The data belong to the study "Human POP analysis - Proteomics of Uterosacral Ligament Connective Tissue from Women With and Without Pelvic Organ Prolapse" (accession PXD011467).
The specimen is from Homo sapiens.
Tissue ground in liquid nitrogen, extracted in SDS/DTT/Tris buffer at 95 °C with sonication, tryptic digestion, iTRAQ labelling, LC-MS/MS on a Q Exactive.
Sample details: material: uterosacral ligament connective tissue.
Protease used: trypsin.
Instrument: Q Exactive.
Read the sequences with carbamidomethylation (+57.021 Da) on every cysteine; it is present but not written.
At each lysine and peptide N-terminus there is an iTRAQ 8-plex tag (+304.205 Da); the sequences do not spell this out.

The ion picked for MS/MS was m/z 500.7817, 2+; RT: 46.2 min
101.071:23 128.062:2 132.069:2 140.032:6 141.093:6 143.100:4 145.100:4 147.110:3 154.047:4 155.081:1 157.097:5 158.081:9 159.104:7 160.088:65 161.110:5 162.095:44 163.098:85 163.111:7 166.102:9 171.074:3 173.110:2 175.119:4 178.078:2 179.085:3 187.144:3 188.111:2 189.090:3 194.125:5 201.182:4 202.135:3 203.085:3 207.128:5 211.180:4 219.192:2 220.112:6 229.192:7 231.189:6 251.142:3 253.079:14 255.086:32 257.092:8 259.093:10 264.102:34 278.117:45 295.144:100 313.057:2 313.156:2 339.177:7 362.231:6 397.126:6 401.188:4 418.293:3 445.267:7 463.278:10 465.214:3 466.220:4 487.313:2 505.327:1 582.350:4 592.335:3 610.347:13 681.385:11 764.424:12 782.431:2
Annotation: b1 at 362.231; b2 at 463.278; b3 at 610.347; b4 at 681.385; b5 at 782.431; b2-H2O at 445.267; b3-H2O at 592.335; b5-H2O at 764.424; a3 at 582.350
Leading candidate: GTFATLS
Chance of being right: 0.55
Close rivals: something else (prob. 0.45)